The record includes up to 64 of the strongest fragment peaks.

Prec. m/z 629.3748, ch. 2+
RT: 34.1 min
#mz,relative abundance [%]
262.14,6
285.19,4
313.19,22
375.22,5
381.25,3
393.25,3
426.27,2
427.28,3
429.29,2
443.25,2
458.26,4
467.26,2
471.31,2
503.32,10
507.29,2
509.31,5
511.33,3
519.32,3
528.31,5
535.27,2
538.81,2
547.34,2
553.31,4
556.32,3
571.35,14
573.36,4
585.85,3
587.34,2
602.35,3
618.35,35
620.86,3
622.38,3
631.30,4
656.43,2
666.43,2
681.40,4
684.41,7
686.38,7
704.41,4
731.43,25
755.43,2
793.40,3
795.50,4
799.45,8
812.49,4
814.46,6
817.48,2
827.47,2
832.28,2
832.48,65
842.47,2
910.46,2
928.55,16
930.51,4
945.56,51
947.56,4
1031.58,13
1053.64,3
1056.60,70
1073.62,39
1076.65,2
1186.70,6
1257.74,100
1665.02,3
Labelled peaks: 262.14 y2+ +DK, 375.22 y3+ +L, 503.32 y4+ +K, 618.35 y5+ +D, 731.43 y6+ +L, 832.48 y7+ +T, 945.56 y8+ +L, 1073.62 y9+ +Q, 1186.70 y10+ +L, 313.19 b3+ +ALQ, 426.27 b4+ +L, 755.43 b7+ +TLD, 556.32 b10++ +KLD, 814.46 y7-H2O+, 1056.60 y9-NH3+, 528.31 y9-H2O++, 509.31 b5-H2O+, 285.19 a3+, 620.86 prec-NH3++, 1257.74 prec+, 443.25 internal-LTLD, 458.26 internal-TLDK
Top candidate: ALQLTLDKLDK
How sure: high
PTMs: none; Formula: C56H100N14O18; Calculated monoisotopic mass: 1256.7340 Da; Intensity explained: 74%; Bonds covered: 10 of 10; Protein: Protein RecA (recA, A0A1J7CBC5); Position in protein: 11-21; Neutral mass: 1256.735 Da; Residues whose order the peaks leave open: none

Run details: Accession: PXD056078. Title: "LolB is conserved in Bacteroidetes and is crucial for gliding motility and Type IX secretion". Derived from Flavobacterium johnsoniae. Digestion was done with trypsin. The instrument used was timsTOF Pro.